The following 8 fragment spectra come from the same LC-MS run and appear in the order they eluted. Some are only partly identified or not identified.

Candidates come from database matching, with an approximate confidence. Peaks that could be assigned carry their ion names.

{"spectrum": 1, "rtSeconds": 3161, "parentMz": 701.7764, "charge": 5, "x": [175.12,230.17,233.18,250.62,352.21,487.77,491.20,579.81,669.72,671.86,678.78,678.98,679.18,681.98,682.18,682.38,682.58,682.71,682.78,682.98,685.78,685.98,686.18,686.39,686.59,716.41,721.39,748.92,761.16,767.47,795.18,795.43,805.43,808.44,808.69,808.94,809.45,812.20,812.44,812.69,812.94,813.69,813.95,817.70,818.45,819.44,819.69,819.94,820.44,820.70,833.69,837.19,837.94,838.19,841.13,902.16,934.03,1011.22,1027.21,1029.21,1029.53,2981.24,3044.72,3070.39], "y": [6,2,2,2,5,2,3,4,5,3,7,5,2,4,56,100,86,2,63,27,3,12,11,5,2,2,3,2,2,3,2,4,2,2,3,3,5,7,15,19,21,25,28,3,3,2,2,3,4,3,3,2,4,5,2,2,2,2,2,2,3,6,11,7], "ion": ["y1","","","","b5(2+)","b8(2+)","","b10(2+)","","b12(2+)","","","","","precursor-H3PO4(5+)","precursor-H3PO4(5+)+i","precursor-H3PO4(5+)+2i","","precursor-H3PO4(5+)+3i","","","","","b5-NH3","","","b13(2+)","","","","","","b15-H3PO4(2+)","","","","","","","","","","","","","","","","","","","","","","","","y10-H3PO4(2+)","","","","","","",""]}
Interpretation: (+304.21)-AGGGRPSSPSPSVVS(+79.97)EK(+304.21)EK(+304.21)EELER
Est. probability: 90%
Other contenders: none close

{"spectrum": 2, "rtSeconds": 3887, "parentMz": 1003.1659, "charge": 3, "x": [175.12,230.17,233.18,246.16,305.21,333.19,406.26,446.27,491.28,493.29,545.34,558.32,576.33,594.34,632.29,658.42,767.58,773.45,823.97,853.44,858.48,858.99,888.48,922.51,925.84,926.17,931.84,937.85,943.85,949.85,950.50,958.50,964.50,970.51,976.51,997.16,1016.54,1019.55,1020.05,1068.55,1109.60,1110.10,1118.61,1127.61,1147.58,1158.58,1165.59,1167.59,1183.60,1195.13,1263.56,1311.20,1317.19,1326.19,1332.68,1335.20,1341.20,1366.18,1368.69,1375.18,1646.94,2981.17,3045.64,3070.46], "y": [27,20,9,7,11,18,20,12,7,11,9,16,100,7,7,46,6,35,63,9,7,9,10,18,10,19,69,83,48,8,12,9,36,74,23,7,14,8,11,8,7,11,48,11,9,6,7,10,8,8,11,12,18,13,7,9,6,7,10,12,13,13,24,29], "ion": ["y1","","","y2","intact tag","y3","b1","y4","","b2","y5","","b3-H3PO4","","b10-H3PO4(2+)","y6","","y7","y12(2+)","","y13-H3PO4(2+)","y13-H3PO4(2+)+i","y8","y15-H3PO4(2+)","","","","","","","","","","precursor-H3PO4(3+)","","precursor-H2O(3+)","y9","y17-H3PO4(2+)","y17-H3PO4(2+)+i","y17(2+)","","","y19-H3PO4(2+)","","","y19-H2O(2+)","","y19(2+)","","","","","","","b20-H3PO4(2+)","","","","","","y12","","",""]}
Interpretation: (+304.21)-TST(+79.97)PTGHGAS(+79.97)PTK(+304.21)QDDLVISAR
Est. probability: 80%
Other contenders: (+304.21)-TSTPT(+79.97)GHGAS(+79.97)PTK(+304.21)QDDLVISAR, probability 20%
The fragments leave the site open.

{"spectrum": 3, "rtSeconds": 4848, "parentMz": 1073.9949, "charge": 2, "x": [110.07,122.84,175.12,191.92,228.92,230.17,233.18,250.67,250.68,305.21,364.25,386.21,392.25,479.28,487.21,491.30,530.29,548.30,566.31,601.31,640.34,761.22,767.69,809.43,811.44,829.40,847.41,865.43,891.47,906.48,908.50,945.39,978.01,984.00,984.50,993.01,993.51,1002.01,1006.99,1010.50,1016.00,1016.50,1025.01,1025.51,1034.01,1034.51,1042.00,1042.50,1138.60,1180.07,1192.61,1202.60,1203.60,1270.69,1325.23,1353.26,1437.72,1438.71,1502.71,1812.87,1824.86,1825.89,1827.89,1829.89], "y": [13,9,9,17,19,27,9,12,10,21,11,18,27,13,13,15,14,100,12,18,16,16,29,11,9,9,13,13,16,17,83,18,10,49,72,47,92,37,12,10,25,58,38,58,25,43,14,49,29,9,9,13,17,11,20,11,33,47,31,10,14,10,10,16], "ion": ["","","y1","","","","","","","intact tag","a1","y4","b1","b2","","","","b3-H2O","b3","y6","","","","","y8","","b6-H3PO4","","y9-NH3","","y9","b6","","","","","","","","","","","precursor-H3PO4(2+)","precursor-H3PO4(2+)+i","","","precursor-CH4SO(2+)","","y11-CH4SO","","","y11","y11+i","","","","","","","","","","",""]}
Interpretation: (+304.21)-SSSPS(+79.97)DFM(+15.99)PPLSQGPGR
Est. probability: 75%
Other contenders: (+304.21)-SSS(+79.97)PSDFM(+15.99)PPLSQGPGR, probability 20%
The fragments leave the site open.

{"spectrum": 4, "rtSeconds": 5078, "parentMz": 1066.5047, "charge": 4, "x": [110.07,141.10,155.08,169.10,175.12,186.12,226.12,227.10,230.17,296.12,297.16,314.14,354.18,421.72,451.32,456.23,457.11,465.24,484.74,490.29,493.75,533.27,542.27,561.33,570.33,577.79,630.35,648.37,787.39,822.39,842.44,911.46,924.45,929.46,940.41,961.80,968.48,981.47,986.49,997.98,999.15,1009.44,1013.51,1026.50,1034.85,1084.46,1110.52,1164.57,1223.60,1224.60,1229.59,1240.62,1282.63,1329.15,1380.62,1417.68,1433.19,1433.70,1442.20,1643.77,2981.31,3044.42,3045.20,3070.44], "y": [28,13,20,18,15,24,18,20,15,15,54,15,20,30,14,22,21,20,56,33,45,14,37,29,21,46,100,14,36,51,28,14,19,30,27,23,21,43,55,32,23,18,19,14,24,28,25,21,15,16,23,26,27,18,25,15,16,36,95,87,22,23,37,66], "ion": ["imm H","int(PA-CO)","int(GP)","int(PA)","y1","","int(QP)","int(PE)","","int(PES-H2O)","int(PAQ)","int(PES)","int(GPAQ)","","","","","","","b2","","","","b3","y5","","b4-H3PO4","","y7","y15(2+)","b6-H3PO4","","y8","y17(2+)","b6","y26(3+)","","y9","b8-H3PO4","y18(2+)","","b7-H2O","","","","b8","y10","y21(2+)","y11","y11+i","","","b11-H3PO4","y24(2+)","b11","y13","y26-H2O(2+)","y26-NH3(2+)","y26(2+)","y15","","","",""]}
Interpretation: (+304.21)-GQAS(+79.97)PDSGPAQPESIEGLYHTIPEGHLEGHGC(+57.02)PLANR
Est. probability: 99%
Other contenders: none close

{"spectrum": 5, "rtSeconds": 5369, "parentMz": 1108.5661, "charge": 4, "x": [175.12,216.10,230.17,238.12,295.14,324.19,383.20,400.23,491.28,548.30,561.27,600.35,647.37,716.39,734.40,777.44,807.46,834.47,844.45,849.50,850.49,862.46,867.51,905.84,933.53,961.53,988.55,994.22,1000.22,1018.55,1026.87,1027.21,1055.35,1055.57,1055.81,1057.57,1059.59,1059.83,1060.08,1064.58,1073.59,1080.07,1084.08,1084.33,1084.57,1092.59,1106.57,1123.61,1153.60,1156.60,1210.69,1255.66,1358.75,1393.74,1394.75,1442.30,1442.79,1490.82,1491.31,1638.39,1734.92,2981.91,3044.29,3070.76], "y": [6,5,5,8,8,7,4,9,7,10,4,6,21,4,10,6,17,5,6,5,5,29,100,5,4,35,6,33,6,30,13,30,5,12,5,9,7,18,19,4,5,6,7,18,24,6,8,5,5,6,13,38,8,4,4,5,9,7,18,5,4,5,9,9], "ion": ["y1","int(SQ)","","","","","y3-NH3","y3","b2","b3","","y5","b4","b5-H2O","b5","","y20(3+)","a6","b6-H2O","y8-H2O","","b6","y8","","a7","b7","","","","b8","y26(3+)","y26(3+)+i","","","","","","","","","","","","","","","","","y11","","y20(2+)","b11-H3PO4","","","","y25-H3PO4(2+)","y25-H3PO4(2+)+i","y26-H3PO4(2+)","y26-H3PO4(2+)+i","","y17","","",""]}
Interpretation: (+304.21)-GEGVSQVGPGT(+79.97)PPAPES(+79.97)PRK(+304.21)PISGVQGNDPGISLPQR
Est. probability: 90%
Other contenders: none close

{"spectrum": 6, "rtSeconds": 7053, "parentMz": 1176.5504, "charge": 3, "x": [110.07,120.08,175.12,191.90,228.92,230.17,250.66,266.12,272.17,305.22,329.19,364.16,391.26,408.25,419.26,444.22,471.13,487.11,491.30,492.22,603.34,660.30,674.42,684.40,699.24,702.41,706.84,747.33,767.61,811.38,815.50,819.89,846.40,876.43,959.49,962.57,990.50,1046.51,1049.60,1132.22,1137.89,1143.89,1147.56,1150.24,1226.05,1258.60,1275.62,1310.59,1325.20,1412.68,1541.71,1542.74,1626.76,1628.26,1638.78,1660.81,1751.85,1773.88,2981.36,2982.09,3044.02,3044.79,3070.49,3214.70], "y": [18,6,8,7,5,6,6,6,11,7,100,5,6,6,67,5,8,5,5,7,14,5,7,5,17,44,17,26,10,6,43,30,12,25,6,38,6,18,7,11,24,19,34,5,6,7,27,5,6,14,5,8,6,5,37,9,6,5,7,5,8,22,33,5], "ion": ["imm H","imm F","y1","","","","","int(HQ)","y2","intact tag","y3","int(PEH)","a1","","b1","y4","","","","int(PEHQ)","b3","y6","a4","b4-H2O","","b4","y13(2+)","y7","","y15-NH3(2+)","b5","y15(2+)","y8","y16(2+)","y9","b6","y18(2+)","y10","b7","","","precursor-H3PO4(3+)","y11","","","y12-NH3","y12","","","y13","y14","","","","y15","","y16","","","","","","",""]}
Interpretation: (+304.21)-NPSVIFSS(+79.97)C(+57.02)GDLDLPEHQTSLVSSEDGPR
Est. probability: 95%
Other contenders: none close

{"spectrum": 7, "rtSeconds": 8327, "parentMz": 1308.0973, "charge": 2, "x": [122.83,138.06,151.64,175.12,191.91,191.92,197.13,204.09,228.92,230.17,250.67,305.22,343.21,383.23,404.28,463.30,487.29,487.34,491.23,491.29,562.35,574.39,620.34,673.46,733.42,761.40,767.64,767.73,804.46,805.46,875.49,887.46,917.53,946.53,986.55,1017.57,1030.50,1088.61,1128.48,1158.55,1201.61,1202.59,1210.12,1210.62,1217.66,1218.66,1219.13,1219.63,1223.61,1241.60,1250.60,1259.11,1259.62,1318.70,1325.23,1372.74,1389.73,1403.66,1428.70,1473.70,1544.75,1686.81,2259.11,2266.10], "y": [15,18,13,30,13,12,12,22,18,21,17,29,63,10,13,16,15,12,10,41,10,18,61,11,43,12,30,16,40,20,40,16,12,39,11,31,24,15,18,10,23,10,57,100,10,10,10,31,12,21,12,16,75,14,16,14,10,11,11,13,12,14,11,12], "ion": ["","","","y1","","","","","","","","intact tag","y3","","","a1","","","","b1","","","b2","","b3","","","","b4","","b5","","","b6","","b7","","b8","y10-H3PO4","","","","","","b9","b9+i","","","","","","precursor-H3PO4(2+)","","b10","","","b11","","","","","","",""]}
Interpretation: (+304.21)-WEIAAAAAETAPTS(+79.97)TYSS(+79.97)PAR
Est. probability: 25%
Other contenders: (+304.21)-WEIAAAAAETAPTSTYS(+79.97)S(+79.97)PAR, probability 20%; (+304.21)-WEIAAAAAETAPTSTY(+79.97)SS(+79.97)PAR, probability 20%; (+304.21)-WEIAAAAAETAPTST(+79.97)YSS(+79.97)PAR, probability 10%; anything else, probability 25%
The fragments leave the site open.

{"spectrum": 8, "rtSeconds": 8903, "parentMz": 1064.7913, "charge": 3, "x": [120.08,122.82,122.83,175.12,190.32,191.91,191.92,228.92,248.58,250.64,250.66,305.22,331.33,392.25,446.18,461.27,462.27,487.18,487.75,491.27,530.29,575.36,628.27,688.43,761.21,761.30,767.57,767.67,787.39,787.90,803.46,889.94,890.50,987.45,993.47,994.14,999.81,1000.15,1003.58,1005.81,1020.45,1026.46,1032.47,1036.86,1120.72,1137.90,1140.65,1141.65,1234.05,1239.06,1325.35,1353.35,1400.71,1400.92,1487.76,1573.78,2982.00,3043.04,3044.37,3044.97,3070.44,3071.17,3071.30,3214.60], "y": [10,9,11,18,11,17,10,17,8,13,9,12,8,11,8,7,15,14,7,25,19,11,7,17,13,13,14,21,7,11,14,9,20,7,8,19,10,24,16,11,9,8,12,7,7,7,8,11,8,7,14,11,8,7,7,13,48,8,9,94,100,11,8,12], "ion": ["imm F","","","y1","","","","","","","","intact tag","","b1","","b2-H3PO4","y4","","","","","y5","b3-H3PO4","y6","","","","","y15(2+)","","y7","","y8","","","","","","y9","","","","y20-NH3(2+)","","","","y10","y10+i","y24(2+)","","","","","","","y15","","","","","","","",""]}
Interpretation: (+304.21)-SS(+79.97)S(+79.97)PSDSDTSGFSSGSDHLSDLISSLR
Est. probability: 75%
Other contenders: anything else, probability 25%

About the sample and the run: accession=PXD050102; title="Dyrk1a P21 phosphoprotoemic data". Sample source (organism): Mus musculus. The study characterises knock-in mice carrying a human autism-linked Dyrk1a frameshift mutation (I48K) and tests whether early chronic lithium treatment rescues their phenotypes. Whole-brain phospho-proteomes were compared between wild-type and mutant mice, vehicle- or lithium-treated, at postnatal day 21. Only two fraction runs are deposited, so each run likely holds several conditions. Whole brains snap-frozen, trypsin-digested, fractionated by solid-phase extraction; phosphopeptides enriched by site-specific antibody immunoaffinity (protein A beads); LC-MS/MS on Orbitrap Fusion. Recorded for this sample: material: whole brain; time: postnatal day 21; extract: phosphopeptide immunoaffinity enrichment. The proteins had been digested by trypsin. Data were collected with HCD fragmentation on Orbitrap Fusion.